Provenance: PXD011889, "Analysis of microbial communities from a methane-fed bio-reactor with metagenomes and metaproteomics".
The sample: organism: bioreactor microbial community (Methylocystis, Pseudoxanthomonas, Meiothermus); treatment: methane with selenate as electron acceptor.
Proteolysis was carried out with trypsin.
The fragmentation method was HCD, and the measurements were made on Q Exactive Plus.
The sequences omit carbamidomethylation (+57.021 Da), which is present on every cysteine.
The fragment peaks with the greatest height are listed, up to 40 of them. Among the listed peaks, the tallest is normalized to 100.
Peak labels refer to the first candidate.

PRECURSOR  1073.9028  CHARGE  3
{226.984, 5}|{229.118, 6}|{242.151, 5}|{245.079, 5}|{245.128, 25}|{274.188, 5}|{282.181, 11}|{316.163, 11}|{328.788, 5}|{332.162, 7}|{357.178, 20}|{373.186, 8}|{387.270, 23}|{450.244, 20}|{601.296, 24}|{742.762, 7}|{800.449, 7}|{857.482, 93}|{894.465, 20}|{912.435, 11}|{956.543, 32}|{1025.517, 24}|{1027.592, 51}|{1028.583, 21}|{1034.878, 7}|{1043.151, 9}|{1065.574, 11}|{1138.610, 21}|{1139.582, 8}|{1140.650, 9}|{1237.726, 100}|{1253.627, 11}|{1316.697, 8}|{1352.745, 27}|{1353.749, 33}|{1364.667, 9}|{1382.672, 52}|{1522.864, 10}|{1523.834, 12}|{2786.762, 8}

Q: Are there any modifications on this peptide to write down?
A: No, none.

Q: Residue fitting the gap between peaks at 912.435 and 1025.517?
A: A residue mass of 113.084, that of leucine or isoleucine (L/I), matches the observed gap of 113.082.

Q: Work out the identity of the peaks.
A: y2 +VR 274.188, y3 +L 387.270, y7 800.449, y8 +G 857.482, y9 +V 956.543, y10 +A 1027.592, y12 +PI 1237.726, y13 +D 1352.745, y15 +GI 1522.864, b5 450.244, b9 912.435, b10 +L 1025.517, b11 +L 1138.610, b12 +D 1253.627, b13 +E 1382.672, b13-H2O 1364.667, internal-LD 229.118, internal-IQ 242.151, internal-PF 245.128, internal-PIA 282.181, internal-PFA 316.163, internal-PSF 332.162, internal-IQD 357.178, internal-PFAG 373.186, internal-PFAGID 601.296, y13 iso1 1353.749

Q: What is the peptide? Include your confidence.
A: ALAGHPSFMLLDEPFAGIDPIAVGGIQDLVR (99%)